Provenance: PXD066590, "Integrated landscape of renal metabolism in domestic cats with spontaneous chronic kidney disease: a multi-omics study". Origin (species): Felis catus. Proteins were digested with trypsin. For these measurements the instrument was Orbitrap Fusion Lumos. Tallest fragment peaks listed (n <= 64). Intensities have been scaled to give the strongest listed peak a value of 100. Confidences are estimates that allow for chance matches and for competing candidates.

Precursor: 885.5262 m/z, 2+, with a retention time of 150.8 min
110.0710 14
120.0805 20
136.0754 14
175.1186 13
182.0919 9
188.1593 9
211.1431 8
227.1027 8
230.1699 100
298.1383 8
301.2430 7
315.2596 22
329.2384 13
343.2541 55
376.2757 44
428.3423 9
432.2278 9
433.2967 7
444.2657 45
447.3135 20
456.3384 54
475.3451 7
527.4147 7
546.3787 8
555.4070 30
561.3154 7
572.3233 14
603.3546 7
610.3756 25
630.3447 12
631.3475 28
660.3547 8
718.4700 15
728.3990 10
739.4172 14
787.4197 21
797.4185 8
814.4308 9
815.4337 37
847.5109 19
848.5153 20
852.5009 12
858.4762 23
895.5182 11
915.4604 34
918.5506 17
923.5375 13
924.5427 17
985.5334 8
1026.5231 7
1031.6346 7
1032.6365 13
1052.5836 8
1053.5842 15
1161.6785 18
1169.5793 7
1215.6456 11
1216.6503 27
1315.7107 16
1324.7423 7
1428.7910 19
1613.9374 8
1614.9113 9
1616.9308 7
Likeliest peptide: [TMT6plex]-LLVYEALEYAK[TMT6plex]
Certainty: 0.99
Matched intensity: 47%
Backbone bonds with an ion: 10 of 10
Protein match: Regulator of microtubule dynamics protein 1 (RMDN1, A0ABI7YKP8)
Taxon: Felis catus
Observed mass: 1769.038 Da
Stretches of unproven order: none
Annotation: 136.0754: immonium Y | 230.1699: cleaved tag | 315.2596: a1 | 343.2541: b1 | 376.2757: y1 | 428.3423: a2 | 447.3135: y2 | 456.3384: b2 | 527.4147: a3 | 555.4070: b3 | 610.3756: y3 | 718.4700: b4 | 739.4172: y4 | 847.5109: b5 | 848.5153: b5 13C | 852.5009: y5 | 918.5506: b6 | 923.5375: y6 | 1031.6346: b7 | 1052.5836: y7 | 1215.6456: y8